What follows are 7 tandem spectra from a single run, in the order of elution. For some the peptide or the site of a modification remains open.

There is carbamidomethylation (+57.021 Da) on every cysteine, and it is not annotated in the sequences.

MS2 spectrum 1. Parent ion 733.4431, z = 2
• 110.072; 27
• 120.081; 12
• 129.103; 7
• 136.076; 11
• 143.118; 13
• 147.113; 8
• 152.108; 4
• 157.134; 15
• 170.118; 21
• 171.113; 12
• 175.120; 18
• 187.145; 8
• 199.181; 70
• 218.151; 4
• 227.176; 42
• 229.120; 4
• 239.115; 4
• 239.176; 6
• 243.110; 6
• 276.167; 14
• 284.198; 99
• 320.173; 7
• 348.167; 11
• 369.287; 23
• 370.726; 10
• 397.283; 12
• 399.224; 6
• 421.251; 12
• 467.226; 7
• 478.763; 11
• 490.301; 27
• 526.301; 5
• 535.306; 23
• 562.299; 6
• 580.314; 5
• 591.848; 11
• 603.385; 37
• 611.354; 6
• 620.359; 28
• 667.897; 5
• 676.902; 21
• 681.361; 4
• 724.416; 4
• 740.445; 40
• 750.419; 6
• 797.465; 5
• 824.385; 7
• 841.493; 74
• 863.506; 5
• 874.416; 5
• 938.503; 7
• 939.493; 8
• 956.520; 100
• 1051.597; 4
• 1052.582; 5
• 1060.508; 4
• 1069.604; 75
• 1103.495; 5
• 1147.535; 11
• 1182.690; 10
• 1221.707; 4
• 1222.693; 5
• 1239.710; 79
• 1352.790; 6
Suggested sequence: ILGLLDTHLK(+86.04)TR, high
Mass error: +3.6 ppm
Share of listed intensity explained: 83%
Protein: Elongation factor 1-gamma (Eef1g, Q9D8N0)
Organism: Mus musculus
Residues the ladder does not order: none
Peak assignments: y1 at 175.120 | y2 at 276.167 | y3 at 490.301 | y4 at 603.385 | y5 at 740.445 | y6 at 841.493 | y6²⁺ at 421.251 | y7 at 956.520 | y7²⁺ at 478.763 | y8 at 1069.604 | y8²⁺ at 535.306 | y9 at 1182.690 | y9²⁺ at 591.848 | y10 at 1239.710 | y10²⁺ at 620.359 | y11 at 1352.790 | y11²⁺ at 676.902 | b2 at 227.176 | b3 at 284.198 | b4 at 397.283 | b8 at 863.506 | y7-H2O at 938.503 | y7-NH3 at 939.493 | y8-H2O at 1051.597 | y8-NH3 at 1052.582 | y8-H2O²⁺ at 526.301 | y10-H2O at 1221.707 | y10-NH3 at 1222.693 | y10-H2O²⁺ at 611.354 | y11-H2O²⁺ at 667.897 | a2 at 199.181 | a4 at 369.287 | LG-CO internal at 143.118 | LG internal at 171.113 | LD internal at 229.120 | TH internal at 239.115 | GLLD internal at 399.224 | LDTH internal at 467.226 | Imm-H at 110.072

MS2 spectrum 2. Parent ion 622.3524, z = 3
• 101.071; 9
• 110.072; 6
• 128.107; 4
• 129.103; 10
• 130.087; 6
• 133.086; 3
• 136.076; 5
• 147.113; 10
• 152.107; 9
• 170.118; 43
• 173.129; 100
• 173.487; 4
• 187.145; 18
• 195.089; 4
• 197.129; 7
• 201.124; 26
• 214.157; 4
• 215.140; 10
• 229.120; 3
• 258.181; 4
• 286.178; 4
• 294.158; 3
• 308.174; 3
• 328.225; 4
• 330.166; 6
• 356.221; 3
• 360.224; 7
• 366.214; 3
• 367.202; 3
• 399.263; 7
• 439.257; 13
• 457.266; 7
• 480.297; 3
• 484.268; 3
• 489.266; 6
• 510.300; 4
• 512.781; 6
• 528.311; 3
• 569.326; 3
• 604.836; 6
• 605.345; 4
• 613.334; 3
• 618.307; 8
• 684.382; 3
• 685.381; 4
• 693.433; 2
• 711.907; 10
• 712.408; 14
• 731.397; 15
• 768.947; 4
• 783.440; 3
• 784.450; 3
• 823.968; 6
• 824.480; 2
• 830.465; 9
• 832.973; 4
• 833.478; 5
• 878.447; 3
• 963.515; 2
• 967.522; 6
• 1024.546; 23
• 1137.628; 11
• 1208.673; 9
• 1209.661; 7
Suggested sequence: TVEIK(+86.04)AIGHVIEEGGVK, high
Mass error: +2.6 ppm
Share of listed intensity explained: 69%
Protein: Neuronal-specific septin-3 (Septin3, Q9Z1S5)
Organism: Mus musculus
Residues the ladder does not order: T1-V2, G15-V16
Peak assignments: y1 at 147.113 | y3²⁺ at 152.107 | y4 at 360.224 | y5 at 489.266 | y6 at 618.307 | y7 at 731.397 | y8 at 830.465 | y9 at 967.522 | y9²⁺ at 484.268 | y10 at 1024.546 | y10²⁺ at 512.781 | y11 at 1137.628 | y11²⁺ at 569.326 | y12 at 1208.673 | y12²⁺ at 604.836 | y13²⁺ at 711.907 | y15²⁺ at 832.973 | b2 at 201.124 | b3 at 330.166 | y1-H2O at 129.103 | y1-NH3 at 130.087 | y3-NH3 at 286.178 | y15-H2O²⁺ at 823.968 | b7-NH3 at 824.480 | a2 at 173.129 | GH internal at 195.089 | VE internal at 229.120 | GHV internal at 294.158 | IGH internal at 308.174 | IK(+86.04) internal at 328.225 | IK(+86.04)A internal at 399.263 | EIK(+86.04)-H2O internal at 439.257 | EIK(+86.04) internal at 457.266 | Imm-H at 110.072 | y13²⁺ 13C at 712.408 | y15²⁺ 13C at 833.478

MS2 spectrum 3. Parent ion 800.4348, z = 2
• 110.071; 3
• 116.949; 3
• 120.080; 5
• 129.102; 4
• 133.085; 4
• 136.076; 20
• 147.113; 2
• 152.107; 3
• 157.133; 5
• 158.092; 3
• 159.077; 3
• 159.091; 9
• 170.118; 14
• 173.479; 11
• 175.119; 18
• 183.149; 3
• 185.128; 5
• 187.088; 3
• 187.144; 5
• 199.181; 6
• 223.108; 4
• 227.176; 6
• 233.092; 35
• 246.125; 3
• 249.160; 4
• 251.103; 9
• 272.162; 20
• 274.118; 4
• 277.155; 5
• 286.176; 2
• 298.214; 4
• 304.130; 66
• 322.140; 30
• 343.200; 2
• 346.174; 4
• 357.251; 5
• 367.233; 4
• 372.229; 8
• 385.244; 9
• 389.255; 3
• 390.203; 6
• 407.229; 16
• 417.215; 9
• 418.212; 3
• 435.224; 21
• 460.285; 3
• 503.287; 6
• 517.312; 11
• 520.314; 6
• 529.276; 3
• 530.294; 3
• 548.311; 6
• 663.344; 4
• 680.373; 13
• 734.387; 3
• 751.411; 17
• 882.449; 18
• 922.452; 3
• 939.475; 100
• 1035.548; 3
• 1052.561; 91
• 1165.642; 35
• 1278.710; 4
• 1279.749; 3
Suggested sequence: YSALIIGMAYGAK(+86.04)R, high
Mass error: +3.7 ppm
Share of listed intensity explained: 84%
Protein: ATP synthase F(0) complex subunit e, mitochondrial (Atp5me, Q06185)
Organism: Mus musculus
Residues the ladder does not order: Y1-S2
Peak assignments: y1 at 175.119 | y2 at 389.255 | y3 at 460.285 | y4 at 517.312 | y5 at 680.373 | y6 at 751.411 | y7 at 882.449 | y8 at 939.475 | y9 at 1052.561 | y10 at 1165.642 | y11 at 1278.710 | b2 at 251.103 | b3 at 322.140 | b4 at 435.224 | b5 at 548.311 | y1-NH3 at 158.092 | y2-NH3 at 372.229 | y5-NH3 at 663.344 | y6-NH3 at 734.387 | y8-NH3 at 922.452 | b2-H2O at 233.092 | b3-H2O at 304.130 | b4-H2O at 417.215 | b5-H2O at 530.294 | a2 at 223.108 | a4 at 407.229 | a5 at 520.314 | AL-CO internal at 157.133 | SA internal at 159.077 | AL internal at 185.128 | LI-CO internal at 199.181 | LI internal at 227.176 | SAL internal at 272.162 | AK(+86.04) internal at 286.176 | ALI internal at 298.214 | GAK(+86.04) internal at 343.200 | SALI internal at 385.244 | Imm-Y at 136.076

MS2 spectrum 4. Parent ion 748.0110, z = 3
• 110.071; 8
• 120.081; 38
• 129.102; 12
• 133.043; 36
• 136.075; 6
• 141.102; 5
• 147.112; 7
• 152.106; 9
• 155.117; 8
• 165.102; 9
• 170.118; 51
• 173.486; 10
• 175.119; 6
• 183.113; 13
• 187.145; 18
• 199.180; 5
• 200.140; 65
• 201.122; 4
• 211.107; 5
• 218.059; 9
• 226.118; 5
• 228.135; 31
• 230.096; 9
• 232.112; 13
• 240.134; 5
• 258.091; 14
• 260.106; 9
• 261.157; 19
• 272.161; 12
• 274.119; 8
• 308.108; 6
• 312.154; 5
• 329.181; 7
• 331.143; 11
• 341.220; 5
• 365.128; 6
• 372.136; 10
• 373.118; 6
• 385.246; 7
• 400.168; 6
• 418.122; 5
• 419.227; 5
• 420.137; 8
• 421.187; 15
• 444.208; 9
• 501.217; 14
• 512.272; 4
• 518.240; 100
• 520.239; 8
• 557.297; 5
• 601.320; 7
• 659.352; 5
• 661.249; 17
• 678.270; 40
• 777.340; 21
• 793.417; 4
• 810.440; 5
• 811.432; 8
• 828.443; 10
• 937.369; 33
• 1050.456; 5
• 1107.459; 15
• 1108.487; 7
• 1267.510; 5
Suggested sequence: NLTDLGK(+86.04)FCGLCVCPCNK, high
Mass error: +2.7 ppm
Share of listed intensity explained: 75%
Protein: Synaptosomal-associated protein 25 (Snap25, P60879)
Organism: Mus musculus
Residues the ladder does not order: N1-L2, G6-K7
Peak assignments: y1 at 147.112 | y2 at 261.157 | y3 at 421.187 | y4 at 518.240 | y5 at 678.270 | y6 at 777.340 | y7 at 937.369 | y8 at 1050.456 | y9 at 1107.459 | y10 at 1267.510 | b2 at 228.135 | b3 at 329.181 | b4 at 444.208 | b5 at 557.297 | b7 at 828.443 | y1-H2O at 129.102 | y4-NH3 at 501.217 | y5-NH3 at 661.249 | b2-NH3 at 211.107 | b3-NH3 at 312.154 | b7-H2O at 810.440 | b7-NH3 at 811.432 | a2 at 200.140 | CG internal at 218.059 | CP-CO internal at 230.096 | CV-CO internal at 232.112 | CP internal at 258.091 | CV internal at 260.106 | GK(+86.04) internal at 272.161 | FC internal at 308.108 | CGL internal at 331.143 | FCG internal at 365.128 | PCN internal at 372.136 | LGK(+86.04) internal at 385.246 | CPC internal at 418.122 | GK(+86.04)F internal at 419.227 | CVC internal at 420.137 | Imm-F at 120.081 | Imm-C(cam) at 133.043

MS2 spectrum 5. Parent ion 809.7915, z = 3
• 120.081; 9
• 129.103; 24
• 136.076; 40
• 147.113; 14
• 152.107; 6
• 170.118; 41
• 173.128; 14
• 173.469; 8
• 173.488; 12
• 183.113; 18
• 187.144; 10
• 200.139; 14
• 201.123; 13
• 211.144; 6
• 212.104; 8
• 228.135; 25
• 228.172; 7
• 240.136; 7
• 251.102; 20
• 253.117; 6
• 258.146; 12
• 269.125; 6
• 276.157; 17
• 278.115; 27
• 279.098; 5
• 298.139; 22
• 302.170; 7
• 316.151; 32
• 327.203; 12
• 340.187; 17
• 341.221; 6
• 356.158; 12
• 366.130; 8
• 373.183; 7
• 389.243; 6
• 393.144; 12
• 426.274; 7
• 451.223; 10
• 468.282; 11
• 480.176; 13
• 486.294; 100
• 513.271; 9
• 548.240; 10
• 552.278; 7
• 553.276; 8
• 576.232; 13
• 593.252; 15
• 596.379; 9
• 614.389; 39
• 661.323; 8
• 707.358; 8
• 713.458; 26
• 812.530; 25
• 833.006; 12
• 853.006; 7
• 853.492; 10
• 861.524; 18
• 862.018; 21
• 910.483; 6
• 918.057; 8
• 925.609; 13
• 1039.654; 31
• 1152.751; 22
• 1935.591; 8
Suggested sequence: LSDYNIGPNSK(+86.04)LNLVVKPLEK, high
Mass error: +4.4 ppm
Share of listed intensity explained: 82%
Residues the ladder does not order: L1-S2, Y4-N5, P8-K11
Peak assignments: y1 at 147.113 | y2 at 276.157 | y3 at 389.243 | y4 at 486.294 | y5 at 614.389 | y6 at 713.458 | y7 at 812.530 | y8 at 925.609 | y9 at 1039.654 | y10 at 1152.751 | y14²⁺ at 833.006 | y15²⁺ at 861.524 | y16²⁺ at 918.057 | b2 at 201.123 | b3 at 316.151 | b5 at 593.252 | y1-H2O at 129.103 | y2-H2O at 258.146 | y4-H2O at 468.282 | y5-H2O at 596.379 | y15-NH3²⁺ at 853.006 | b2-H2O at 183.113 | b3-H2O at 298.139 | b5-NH3 at 576.232 | a2 at 173.128 | NI-CO internal at 200.139 | PL internal at 211.144 | PN internal at 212.104 | NI internal at 228.135 | VK internal at 228.172 | DY-CO internal at 251.102 | GPN internal at 269.125 | YN internal at 278.115 | DY internal at 279.098 | SK(+86.04) internal at 302.170 | NLV internal at 327.203 | PLE internal at 340.187 | LNL internal at 341.221 | GPNS internal at 356.158 | SDY internal at 366.130 | DYN internal at 393.144 | NLVV internal at 426.274 | SDYN internal at 480.176 | PNSK(+86.04) internal at 513.271 | Imm-Y at 136.076 | y15²⁺ 13C at 862.018

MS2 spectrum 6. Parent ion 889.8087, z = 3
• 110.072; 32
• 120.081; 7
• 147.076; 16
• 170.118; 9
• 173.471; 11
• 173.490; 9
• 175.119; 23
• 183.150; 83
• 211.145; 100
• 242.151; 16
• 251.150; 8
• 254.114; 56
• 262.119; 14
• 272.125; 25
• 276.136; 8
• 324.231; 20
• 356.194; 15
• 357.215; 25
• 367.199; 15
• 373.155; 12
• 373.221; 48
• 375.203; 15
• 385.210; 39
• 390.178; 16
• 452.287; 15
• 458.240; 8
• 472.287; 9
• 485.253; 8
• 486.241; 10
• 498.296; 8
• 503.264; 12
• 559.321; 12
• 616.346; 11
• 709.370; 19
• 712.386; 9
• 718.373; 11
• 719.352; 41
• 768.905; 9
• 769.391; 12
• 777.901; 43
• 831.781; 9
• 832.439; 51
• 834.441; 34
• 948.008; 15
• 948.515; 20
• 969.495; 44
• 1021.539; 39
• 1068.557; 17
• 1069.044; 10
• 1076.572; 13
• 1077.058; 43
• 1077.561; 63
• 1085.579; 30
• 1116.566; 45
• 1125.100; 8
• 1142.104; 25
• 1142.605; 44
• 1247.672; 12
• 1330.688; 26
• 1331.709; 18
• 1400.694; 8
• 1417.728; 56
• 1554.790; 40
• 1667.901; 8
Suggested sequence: SSPLIQFNLLHSK(+86.04)FHLCSVPTR, high
Mass error: +1.5 ppm
Share of listed intensity explained: 88%
Protein: AP-2 complex subunit alpha-2 (Ap2a2, P17427)
Organism: Mus musculus
Residues the ladder does not order: S1-P3, N8-L9, P20-T21
Peak assignments: y1 at 175.119 | y3 at 373.221 | y4 at 472.287 | y5 at 559.321 | y6 at 719.352 | y7 at 832.439 | y8 at 969.495 | y8²⁺ at 485.253 | y9 at 1116.566 | y10 at 1330.688 | y11 at 1417.728 | y11²⁺ at 709.370 | y12 at 1554.790 | y12²⁺ at 777.901 | y13²⁺ at 834.441 | y15²⁺ at 948.008 | y16²⁺ at 1021.539 | y17²⁺ at 1085.579 | y18²⁺ at 1142.104 | b3 at 272.125 | b4 at 385.210 | b5 at 498.296 | y3-NH3 at 356.194 | y11-NH3 at 1400.694 | y12-NH3²⁺ at 769.391 | y17-H2O²⁺ at 1076.572 | y17-NH3²⁺ at 1077.058 | b3-H2O at 254.114 | b4-H2O at 367.199 | a2 at 147.076 | a4 at 357.215 | PL-CO internal at 183.150 | PL internal at 211.145 | IQ internal at 242.151 | LH internal at 251.150 | FN internal at 262.119 | QF internal at 276.136 | PLI internal at 324.231 | FNL internal at 375.203 | QFN internal at 390.178 | PLIQ internal at 452.287 | IQFN internal at 503.264 | Imm-H at 110.072 | Imm-F at 120.081 | y15²⁺ 13C at 948.515 | y17-NH3²⁺ 13C at 1077.561 | y18²⁺ 13C at 1142.605

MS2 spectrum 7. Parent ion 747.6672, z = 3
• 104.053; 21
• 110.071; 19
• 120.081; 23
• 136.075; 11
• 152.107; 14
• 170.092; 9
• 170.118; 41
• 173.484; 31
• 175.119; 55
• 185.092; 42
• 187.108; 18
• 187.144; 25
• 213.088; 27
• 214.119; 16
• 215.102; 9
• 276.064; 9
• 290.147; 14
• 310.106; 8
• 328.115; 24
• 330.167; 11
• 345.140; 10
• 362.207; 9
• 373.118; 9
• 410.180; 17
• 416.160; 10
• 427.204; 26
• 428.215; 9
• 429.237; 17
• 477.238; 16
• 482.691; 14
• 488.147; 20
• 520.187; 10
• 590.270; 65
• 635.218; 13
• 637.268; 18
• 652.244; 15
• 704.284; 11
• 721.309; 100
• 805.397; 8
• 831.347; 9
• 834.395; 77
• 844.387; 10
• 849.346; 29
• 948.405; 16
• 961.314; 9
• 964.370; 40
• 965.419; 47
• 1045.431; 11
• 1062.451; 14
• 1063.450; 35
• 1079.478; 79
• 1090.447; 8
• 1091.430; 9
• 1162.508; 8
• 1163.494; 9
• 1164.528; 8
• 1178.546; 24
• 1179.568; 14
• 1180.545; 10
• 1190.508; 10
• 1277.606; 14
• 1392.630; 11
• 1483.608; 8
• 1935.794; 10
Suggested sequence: DPDCFK(+86.04)DVVNMLMYHDR, low or PDDCFK(+86.04)DVVNMLMYHDR, very low
The order of two neighbouring residues is in doubt.
Peak assignments for the first candidate: y1 at 175.119 | y2 at 290.147 | y3 at 427.204 | y4 at 590.270 | y5 at 721.309 | y6 at 834.395 | y8 at 1079.478 | y9 at 1178.546 | y10 at 1277.606 | y11 at 1392.630 | b2 at 213.088 | b3 at 328.115 | b4 at 488.147 | b5 at 635.218 | b6 at 849.346 | b7 at 964.370 | b7²⁺ at 482.691 | b8 at 1063.450 | b9 at 1162.508 | y3-NH3 at 410.180 | y5-NH3 at 704.284 | y7-NH3 at 948.405 | y8-NH3 at 1062.451 | b3-H2O at 310.106 | b8-H2O at 1045.431 | a2 at 185.092 | DV-CO internal at 187.108 | VN internal at 214.119 | DV internal at 215.102 | DC internal at 276.064 | K(+86.04)D internal at 330.167 | FK(+86.04) internal at 362.207 | PDC internal at 373.118 | YHD internal at 416.160 | DVVN internal at 428.215 | K(+86.04)DV internal at 429.237 | FK(+86.04)D internal at 477.238 | PDCF internal at 520.187 | DCFK(+86.04) internal at 637.268 | Imm-M at 104.053 | Imm-H at 110.071 | Imm-F at 120.081 | Imm-Y at 136.075

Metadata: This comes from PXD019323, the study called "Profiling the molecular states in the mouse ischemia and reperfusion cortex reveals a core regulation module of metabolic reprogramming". The sample originates from Mus musculus. The study examines how lactate accumulating during the ischemia stage of ischemic stroke affects brain injury through protein lysine lactylation. Label-free proteome and lactylproteome profiling compared mouse ischemic cortex from sham mice, mice after 6 h ischemia, and mice after 1.5 h ischemia plus 24 h reperfusion, with three replicates per group. Proteolytic enzyme: trypsin. These are HCD spectra acquired on Q Exactive Plus.